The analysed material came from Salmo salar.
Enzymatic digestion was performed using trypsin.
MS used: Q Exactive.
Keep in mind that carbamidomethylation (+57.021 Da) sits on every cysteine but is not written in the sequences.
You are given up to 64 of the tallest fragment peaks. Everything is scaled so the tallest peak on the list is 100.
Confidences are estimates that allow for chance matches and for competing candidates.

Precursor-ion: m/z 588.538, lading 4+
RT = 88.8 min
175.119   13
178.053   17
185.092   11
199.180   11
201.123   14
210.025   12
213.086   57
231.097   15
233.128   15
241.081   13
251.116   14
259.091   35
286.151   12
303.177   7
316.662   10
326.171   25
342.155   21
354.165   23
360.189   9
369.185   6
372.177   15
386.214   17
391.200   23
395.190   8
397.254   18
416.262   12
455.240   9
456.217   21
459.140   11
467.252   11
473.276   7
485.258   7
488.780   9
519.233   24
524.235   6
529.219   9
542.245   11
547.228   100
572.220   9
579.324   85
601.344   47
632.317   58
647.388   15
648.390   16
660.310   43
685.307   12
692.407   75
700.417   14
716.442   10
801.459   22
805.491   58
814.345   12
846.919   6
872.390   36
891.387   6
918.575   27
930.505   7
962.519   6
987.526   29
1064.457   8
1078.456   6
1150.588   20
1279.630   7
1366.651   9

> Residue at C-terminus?
That is lysine (K).

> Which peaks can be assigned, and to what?
397.254 -> y3 | 601.344 -> y5 | 201.123 -> y5+++ | 700.417 -> y6 | 801.459 -> y7 | 930.505 -> y8 | 987.526 -> y9 | 1150.588 -> y10 | 1279.630 -> y11 | 1366.651 -> y12 | 286.151 -> b2 | 547.228 -> b4 | 660.310 -> b5 | 872.390 -> b7 | 485.258 -> y9-H2O++ | 369.185 -> b3-H2O | 529.219 -> b4-H2O | 519.233 -> a4 | 632.317 -> a5 | 326.171 -> int(IPD) | 342.155 -> int(GFH) | 455.240 -> int(GFHI) | 542.245 -> int(PDLSE)

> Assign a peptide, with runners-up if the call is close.
1) ERTCIPDLSEYGETVGFHIK (prob. 99%)
Probable second peptide in the scan: EEILIYLQR, charge 2, m/z 588.84; its peaks: 175.119 -> y1 | 259.091 -> b2 | 303.177 -> y2 | 372.177 -> b3 | 416.262 -> y3 | 579.324 -> y4 | 692.407 -> y5 | 805.491 -> y6 | 918.575 -> y7